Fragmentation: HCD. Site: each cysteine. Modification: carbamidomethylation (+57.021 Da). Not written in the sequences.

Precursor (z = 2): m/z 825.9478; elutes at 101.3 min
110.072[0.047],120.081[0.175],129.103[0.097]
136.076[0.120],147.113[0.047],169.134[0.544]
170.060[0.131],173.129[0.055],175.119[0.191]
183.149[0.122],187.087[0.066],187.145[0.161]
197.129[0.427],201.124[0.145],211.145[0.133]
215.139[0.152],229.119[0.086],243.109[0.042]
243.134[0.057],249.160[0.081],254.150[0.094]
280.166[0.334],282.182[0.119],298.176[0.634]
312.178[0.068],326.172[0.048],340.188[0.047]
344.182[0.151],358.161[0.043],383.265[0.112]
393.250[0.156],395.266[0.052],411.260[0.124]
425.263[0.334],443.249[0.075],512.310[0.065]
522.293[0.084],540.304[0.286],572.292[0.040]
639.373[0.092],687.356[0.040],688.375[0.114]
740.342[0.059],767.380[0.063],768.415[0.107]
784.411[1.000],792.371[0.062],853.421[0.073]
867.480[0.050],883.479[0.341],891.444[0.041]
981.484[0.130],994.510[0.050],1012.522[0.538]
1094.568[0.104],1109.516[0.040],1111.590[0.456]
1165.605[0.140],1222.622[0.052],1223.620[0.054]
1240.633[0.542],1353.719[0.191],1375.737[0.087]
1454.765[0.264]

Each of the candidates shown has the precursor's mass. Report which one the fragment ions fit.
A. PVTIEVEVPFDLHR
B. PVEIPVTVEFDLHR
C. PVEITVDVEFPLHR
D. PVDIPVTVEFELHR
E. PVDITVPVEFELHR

Answer A: PVTIEVEVPFDLHR. Matching the b and y ions to the spectrum gives 17 for A, 8 for B, 10 for C, 6 for D and 5 for E.

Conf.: secure, 99%
Ions assigned: 110.07 (H immonium); 120.08 (F immonium); 169.13 (a2); 173.13 (internal-VT-CO); 175.12 (y1); 187.15 (internal-TI-CO); 197.13 (b2); 201.12 (internal-VT); 215.14 (internal-TI); 229.12 (internal-EV); 243.13 (internal-IE); 280.17 (b3-H2O); 298.18 (b3); 312.18 (y2); 326.17 (internal-EVP); 344.18 (internal-TIE); 358.16 (internal-EVE); 383.27 (a4); 393.25 (b4-H2O); 411.26 (b4); 425.26 (y3); 443.25 (internal-VTIE); 512.31 (a5); 522.29 (b5-H2O); 540.30 (b5); 639.37 (b6); 687.36 (y5); 767.38 (y6-NH3); 768.42 (b7); 784.41 (y6); 867.48 (b8); 883.48 (y7); 994.51 (y8-H2O); 1012.52 (y8); 1094.57 (y9-NH3); 1222.62 (y10-H2O); 1223.62 (y10-H2O M+1); 1240.63 (y10); 1353.72 (y11); 1454.77 (y12)